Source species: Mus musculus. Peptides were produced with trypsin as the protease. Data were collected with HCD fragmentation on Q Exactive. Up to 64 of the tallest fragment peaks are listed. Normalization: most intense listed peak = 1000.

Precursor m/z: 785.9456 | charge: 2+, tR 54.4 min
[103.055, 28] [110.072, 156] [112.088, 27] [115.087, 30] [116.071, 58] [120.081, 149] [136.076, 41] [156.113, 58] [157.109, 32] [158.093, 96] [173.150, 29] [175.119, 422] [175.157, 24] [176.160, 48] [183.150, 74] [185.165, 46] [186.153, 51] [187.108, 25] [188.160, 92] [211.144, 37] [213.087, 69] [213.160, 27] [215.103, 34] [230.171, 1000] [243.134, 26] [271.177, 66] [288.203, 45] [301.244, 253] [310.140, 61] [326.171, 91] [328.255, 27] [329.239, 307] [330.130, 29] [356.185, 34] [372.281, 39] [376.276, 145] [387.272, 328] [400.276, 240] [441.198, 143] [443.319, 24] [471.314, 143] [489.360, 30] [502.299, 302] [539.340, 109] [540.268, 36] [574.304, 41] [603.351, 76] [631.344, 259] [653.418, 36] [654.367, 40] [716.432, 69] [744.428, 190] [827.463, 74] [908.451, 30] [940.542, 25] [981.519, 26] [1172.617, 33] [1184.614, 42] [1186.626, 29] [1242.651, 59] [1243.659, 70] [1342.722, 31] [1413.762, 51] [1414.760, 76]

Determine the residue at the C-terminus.
Arginine, R.

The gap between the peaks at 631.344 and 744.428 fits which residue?
Peak-to-peak difference 113.084; matches leucine or isoleucine (L/I), residue mass 113.084.

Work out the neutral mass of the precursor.
From (m/z − 1.00728) × 2 we get 1569.877 Da.

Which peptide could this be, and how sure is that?
(tmt)-VAAC(cam)LPIDDVLR (99%)

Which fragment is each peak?
imm R-NH3 (112.088) | y1-H2O (157.109) | y1-NH3 (158.093) | y1 (175.119) | int LP-CO (183.150) | int VL-CO (185.165) | int DV-CO (187.108) | int LP (211.144) | int VL (213.160) | int DV (215.103) | tag ion (230.171) | y2-NH3 (271.177) | y2 (288.203) | a1 (301.244) | int PID (326.171) | b1 (329.239) | int DDV (330.130) | a2 (372.281) | y3 (387.272) | b2 (400.276) | int PIDD (441.198) | a3 (443.319) | b3 (471.314) | y4 (502.299) | int PIDDV (540.268) | a4 (603.351) | b4 (631.344) | a5 (716.432) | b5 (744.428) | y7 (827.463) | y8 (940.542) | b9 (1184.614) | y11 (1242.651) | y11 isotope (1243.659)